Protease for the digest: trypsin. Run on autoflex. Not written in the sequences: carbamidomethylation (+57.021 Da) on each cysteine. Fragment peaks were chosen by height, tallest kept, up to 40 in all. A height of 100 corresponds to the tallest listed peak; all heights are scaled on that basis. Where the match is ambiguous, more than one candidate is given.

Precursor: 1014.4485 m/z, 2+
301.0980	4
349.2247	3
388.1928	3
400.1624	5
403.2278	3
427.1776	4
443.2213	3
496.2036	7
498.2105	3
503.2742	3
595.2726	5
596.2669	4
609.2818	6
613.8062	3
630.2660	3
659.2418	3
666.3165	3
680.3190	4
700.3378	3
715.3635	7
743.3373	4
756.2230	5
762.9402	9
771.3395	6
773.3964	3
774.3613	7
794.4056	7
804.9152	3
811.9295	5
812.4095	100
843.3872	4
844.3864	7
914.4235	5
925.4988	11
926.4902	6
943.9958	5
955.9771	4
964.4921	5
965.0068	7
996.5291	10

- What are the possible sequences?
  {"ACS(ph)VEELYAIPPDADVAK": "98%"}

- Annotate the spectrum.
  [(301.0980, "b3-H3PO4"), (400.1624, "b4-H3PO4"), (496.2036, "int PPDAD"), (503.2742, "y5"), (595.2726, "int PPDADV"), (715.3635, "y7"), (756.2230, "b6"), (771.3395, "b7-H3PO4"), (794.4056, "y8-H2O"), (812.4095, "y8"), (925.4988, "y9"), (996.5291, "y10")]

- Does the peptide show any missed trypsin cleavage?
  None present.